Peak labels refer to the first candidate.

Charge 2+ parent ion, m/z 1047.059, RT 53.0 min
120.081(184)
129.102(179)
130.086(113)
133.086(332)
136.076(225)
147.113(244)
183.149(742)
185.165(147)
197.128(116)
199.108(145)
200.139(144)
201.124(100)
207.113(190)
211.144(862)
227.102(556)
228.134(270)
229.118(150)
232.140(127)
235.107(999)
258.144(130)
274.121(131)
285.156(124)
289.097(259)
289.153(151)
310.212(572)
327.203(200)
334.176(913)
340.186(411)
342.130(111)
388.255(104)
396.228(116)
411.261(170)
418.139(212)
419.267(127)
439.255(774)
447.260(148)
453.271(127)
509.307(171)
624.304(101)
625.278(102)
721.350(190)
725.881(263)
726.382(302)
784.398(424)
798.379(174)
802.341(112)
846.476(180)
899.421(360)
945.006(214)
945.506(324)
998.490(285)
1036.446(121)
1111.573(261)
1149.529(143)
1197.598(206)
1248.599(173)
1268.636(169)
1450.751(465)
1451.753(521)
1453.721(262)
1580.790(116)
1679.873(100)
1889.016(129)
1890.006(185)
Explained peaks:
- 232.140: y2 +GR
- 798.379: y8
- 1197.598: y13
- 1268.636: y14 +A
- 1453.721: y16 +NA
- 1679.873: y18 +LI
- 228.134: b2 +NL
- 327.203: b3 +V
- 396.228: b4-H2O
- 509.307: b5-H2O
- 200.139: a2
Peptide matches:
1. NLVSLINAAGATAVGLSGHDGR 90%
Formula: C88H149N29O30 | Calculated monoisotopic mass: 2092.1025 Da | Explained intensity: 12% | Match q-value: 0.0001 | Order not shown by the fragments: N1-L2, N7-A8, G10-V14, G15-D20, G21-R22
Probable second peptide in the scan: YAVIC(cam)QENGLVPIVEPEILVDGSHDIQK [z=3] - y1 147.113, b2 235.107, b3 334.176, y3 388.255, b4 447.260, y7 784.398, y8 899.421, y9 998.490, y10 1111.573, y13 1450.751

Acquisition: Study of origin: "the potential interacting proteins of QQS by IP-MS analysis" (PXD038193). Source organism: Arabidopsis thaliana. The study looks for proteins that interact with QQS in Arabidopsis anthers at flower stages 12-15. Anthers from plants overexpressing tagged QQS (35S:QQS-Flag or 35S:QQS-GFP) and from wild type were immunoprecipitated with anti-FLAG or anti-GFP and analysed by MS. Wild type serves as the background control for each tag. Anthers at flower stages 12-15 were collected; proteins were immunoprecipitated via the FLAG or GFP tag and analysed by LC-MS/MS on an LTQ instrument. Recorded for this sample: material: anthers; time: flower stage 12-15; genotype: QQS overexpression (35S:QQS-Flag); extract: anti-FLAG immunoprecipitation. The enzyme used for digestion was trypsin. Instrument: LTQ, HCD.